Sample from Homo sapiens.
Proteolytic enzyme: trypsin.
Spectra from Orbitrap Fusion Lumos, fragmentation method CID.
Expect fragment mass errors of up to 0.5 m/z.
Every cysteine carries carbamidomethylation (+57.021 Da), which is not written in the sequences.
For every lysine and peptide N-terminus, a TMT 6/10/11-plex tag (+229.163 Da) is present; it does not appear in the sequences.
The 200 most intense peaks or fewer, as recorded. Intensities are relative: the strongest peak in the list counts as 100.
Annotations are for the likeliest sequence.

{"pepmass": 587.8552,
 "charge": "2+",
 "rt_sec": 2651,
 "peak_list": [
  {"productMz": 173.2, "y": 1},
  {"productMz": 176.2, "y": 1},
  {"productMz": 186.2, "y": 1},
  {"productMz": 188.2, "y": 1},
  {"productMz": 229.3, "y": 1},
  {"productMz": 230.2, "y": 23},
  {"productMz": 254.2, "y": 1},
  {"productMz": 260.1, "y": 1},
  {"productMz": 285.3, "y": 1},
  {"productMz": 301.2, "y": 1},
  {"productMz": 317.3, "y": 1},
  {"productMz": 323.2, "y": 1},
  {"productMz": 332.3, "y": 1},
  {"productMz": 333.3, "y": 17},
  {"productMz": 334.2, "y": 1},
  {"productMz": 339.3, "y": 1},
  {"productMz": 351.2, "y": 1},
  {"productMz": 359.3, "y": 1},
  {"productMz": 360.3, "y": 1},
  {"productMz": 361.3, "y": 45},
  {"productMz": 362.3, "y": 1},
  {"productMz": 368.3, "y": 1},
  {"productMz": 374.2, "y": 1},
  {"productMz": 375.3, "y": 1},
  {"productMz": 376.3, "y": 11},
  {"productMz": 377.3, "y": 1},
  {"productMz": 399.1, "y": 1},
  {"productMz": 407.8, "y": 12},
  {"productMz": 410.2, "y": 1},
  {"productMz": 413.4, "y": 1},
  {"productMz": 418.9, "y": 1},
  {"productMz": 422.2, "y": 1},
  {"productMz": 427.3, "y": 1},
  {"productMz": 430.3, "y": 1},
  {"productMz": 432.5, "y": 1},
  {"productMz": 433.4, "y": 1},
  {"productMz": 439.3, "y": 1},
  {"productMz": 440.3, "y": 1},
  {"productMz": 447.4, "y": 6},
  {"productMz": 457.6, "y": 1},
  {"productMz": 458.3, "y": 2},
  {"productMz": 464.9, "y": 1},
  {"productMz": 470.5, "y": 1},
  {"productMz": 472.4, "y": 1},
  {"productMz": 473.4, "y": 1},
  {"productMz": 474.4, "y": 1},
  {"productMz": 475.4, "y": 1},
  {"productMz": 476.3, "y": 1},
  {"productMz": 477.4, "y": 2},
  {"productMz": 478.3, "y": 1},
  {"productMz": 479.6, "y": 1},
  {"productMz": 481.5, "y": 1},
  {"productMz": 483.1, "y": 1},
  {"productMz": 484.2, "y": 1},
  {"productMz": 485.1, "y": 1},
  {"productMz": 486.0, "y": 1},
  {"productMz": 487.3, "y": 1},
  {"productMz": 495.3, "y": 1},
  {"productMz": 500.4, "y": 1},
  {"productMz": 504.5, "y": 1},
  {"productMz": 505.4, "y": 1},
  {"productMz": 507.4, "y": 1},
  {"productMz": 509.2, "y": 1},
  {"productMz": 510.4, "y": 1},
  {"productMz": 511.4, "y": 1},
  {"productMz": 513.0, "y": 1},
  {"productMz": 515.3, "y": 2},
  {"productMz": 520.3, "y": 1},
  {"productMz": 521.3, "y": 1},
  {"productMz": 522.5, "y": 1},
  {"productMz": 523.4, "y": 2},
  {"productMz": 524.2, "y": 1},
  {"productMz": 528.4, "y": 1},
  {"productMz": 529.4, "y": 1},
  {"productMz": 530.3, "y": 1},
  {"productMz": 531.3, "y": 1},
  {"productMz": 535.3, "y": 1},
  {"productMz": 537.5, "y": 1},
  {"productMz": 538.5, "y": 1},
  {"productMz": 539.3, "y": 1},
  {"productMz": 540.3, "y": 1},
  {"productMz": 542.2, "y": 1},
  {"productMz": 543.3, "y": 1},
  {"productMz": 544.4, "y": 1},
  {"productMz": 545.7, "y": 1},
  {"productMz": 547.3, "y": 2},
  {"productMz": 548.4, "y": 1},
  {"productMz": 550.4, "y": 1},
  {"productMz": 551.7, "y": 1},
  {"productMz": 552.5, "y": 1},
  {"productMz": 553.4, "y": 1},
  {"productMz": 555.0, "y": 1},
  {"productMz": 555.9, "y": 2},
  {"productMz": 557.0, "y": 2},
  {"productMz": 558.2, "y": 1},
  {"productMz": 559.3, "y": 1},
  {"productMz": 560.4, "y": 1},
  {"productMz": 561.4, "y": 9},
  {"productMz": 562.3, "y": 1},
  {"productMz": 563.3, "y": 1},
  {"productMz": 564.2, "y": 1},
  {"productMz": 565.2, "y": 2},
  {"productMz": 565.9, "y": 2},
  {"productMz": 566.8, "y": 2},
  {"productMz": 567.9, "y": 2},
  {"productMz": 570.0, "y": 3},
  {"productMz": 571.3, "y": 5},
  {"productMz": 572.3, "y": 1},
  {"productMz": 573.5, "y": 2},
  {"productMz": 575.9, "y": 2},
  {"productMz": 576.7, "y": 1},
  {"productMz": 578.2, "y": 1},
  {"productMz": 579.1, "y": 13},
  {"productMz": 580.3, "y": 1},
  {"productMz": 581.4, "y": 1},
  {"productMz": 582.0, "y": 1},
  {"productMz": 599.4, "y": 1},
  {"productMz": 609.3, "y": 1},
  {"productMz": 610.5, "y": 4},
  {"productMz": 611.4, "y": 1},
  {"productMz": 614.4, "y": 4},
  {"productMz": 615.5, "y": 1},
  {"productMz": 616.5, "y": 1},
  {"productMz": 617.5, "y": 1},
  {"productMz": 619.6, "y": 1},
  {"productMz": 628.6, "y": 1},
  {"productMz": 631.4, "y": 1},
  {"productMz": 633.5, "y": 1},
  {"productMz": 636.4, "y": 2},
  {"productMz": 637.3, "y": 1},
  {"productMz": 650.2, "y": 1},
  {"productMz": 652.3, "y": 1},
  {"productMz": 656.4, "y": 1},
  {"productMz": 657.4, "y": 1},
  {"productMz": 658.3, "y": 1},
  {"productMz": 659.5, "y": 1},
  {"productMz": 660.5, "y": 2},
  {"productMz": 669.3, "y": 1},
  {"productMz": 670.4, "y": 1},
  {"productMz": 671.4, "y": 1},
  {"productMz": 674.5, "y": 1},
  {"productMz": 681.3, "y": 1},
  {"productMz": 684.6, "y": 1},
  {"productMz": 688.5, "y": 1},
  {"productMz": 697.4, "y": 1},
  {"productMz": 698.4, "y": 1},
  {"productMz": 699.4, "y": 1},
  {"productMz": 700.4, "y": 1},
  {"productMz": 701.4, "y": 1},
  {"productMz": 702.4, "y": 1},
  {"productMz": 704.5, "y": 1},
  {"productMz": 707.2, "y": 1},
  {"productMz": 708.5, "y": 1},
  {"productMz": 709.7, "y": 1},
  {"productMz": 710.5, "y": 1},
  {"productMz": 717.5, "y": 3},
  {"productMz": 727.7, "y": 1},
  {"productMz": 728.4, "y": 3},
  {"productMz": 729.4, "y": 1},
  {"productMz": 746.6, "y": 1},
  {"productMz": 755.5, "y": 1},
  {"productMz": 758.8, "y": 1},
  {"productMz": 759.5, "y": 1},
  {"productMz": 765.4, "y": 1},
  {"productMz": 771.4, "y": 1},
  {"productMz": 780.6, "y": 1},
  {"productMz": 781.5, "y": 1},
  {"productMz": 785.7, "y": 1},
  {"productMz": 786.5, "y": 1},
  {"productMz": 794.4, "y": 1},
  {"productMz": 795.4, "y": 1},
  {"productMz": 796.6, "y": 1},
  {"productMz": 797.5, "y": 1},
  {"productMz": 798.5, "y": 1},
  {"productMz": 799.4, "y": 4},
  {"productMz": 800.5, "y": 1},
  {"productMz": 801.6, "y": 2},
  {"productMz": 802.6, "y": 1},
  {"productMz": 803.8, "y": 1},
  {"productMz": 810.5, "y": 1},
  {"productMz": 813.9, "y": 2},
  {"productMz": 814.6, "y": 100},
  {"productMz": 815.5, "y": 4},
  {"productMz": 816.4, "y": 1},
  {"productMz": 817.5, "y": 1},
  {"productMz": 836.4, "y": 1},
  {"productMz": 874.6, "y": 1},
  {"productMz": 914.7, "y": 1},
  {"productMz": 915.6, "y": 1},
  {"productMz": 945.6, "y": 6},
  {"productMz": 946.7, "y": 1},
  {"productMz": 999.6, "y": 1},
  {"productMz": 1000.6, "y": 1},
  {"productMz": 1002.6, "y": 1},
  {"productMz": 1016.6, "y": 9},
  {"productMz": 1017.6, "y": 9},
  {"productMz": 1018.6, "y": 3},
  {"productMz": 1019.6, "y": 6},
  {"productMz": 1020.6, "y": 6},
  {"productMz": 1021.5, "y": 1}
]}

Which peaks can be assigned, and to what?
814.6 = y6 | 361.3 = b1 | 333.3 = a1 | 579.1 = parent-H2O(2+) | 407.8 = y6(2+) | 376.3 = y1 | 561.4 = y3 | 447.4 = y2 | 799.4 = b6 | 614.4 = b4 | 815.5 = y6+i | 728.4 = b5 | 717.5 = y5 | 458.3 = b2 | 515.3 = b3 | 660.5 = y4 | 377.3 = y1+i | 800.5 = b6+i | 362.3 = b1+i | 562.3 = y3+i | 729.4 = b5+i | 615.5 = b4+i

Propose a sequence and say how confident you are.
MPGVNAK
Reliability: almost certain

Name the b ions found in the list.
b1, b2, b3, b4, b5 and b6.

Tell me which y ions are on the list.
y1, y2, y3, y4, y5 and y6.

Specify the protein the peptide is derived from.
DNA repair endonuclease XPF (ERCC4, Q92889), residues 855 to 861.